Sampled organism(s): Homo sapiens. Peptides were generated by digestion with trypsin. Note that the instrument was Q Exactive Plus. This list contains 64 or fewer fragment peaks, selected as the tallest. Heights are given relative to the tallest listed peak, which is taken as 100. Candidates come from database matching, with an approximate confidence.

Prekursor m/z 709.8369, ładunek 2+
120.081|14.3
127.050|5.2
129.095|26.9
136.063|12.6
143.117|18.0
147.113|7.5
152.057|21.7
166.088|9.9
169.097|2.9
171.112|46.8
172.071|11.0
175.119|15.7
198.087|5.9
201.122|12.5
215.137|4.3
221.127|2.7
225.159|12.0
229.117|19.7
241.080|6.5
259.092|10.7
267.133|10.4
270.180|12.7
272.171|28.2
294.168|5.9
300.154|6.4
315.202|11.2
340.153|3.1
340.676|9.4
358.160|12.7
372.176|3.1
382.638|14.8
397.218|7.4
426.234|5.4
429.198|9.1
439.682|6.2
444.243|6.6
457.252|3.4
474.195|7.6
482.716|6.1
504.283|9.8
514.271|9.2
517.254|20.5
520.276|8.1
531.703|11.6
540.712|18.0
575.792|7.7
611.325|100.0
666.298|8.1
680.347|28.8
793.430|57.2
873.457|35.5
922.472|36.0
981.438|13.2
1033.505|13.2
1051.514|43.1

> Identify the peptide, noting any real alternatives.
VAVEELS(+79.97)PGGQPR [almost certain, 99%]

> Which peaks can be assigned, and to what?
143.117 → a2
171.112 → b2
175.119 → y1
201.122 → internal VE-CO
229.117 → internal VE
241.080 → internal EE-H2O
259.092 → internal EE
270.180 → b3
272.171 → y2
300.154 → internal AVE
340.676 → y7-H3PO4 2+
358.160 → internal VEE
372.176 → internal EEL
397.218 → y8-H3PO4 2+
429.198 → internal AVEE
457.252 → y4
514.271 → y5
575.792 → y11-H3PO4 2+
611.325 → y6
680.347 → y7-H3PO4
793.430 → y8-H3PO4
922.472 → y9-H3PO4
1051.514 → y10-H3PO4

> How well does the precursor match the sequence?
m/z calculated: 709.8374. Resulting error: -0.7 ppm.

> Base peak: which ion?
The peak at m/z 611.325 is the ion y6, which here means the last 6 residues (PGGQPR), charge 1+.

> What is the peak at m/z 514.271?
The signal at m/z 514.271 is annotated y5: the last 5 residues (GGQPR), charge 1+.

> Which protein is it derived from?
ATP-dependent DNA helicase PIF1 (PIF1, Q9H611), residues 21 to 33.